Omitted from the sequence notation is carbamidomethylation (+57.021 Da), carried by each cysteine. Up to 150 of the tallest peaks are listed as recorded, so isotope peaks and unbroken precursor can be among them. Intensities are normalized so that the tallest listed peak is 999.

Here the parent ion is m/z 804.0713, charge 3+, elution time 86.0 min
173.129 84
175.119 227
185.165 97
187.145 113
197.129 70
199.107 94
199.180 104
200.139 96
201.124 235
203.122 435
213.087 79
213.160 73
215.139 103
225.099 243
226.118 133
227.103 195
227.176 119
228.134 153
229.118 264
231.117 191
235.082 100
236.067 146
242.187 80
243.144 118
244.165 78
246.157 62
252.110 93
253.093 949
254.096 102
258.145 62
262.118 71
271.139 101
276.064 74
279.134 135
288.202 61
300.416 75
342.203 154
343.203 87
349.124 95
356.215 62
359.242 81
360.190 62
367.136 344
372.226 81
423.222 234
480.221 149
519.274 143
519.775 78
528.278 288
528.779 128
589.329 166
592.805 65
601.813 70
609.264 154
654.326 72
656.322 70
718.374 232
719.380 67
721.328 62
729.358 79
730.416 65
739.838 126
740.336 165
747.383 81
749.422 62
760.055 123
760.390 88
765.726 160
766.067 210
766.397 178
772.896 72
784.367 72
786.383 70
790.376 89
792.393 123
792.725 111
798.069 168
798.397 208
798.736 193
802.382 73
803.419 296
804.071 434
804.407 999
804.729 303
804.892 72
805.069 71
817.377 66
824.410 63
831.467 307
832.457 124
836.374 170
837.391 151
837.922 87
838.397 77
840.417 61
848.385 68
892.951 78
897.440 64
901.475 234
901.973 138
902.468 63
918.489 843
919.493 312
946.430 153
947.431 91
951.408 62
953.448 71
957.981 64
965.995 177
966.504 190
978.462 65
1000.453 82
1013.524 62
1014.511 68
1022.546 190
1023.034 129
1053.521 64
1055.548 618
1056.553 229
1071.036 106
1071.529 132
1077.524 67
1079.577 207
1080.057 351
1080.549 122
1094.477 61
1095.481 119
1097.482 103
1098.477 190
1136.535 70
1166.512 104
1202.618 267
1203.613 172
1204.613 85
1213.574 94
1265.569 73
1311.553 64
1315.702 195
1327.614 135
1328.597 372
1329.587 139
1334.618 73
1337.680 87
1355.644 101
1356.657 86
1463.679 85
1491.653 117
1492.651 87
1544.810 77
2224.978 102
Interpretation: DHNLEKETQLFHSLETELAR
Match confidence: confident, 99%
Formula: C104H164N30O36
Theoretical neutral mass: 2409.1925 Da
Error: -0.2 ppm
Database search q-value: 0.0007
Fragment annotation: y1 175.119, y2 246.157, y3 359.242, y5 589.329, y6 718.374, y7 831.467, y8 918.489, y9 1055.548, y9^2 528.278, y10 1202.618, y10^2 601.813, y11 1315.702, y13 1544.810, y15^2 901.475, y16^2 965.995, y17^2 1022.546, y19^3 765.726, b2 253.093, b3 367.136, b4 480.221, b5 609.264, b13^2 790.376, y9-18^2 519.274, y10-18^2 592.805, y17-18^2 1013.524, b2-18 235.082, b3-18 349.124, b7-18 848.385, b14-18^2 837.922, b16-17^2 953.448, a2 225.099, prec-18^3 798.069, prec^3 804.071, SL-28 internal 173.129, NL-28 internal 200.139, SL internal 201.124, NL internal 228.134, HN internal 252.110, EK internal 258.145, b2 isotope 254.096, y9-18^2 isotope 519.775, y9^2 isotope 528.779, y6 isotope 719.380, y19^3 isotope 766.067, y19^3 2nd isotope 766.397, prec-18^3 isotope 798.397, prec-18^3 2nd isotope 798.736, prec^3 isotope 804.407, y15^2 isotope 901.973, y15^2 2nd isotope 902.468, y8 isotope 919.493, y16^2 isotope 966.504, y9 isotope 1056.553, y10 isotope 1203.613, y10 2nd isotope 1204.613

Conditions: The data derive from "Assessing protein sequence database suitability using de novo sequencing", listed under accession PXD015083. Hydrogel squeezed from ampullae of Lorenzini, diluted in PPS surfactant/Tris, reduced (TCEP), alkylated (iodoacetamide), trypsin digested overnight, acidified, MCX solid phase extraction; label-free data-dependent LC-MS/MS on Orbitrap. Sample details: organism: Leucoraja erinacea (little skate); material: ampullae of Lorenzini hydrogel; extract: tryptic digest, MCX solid phase extraction. Cleavage enzyme: trypsin. Precursors were fragmented using HCD.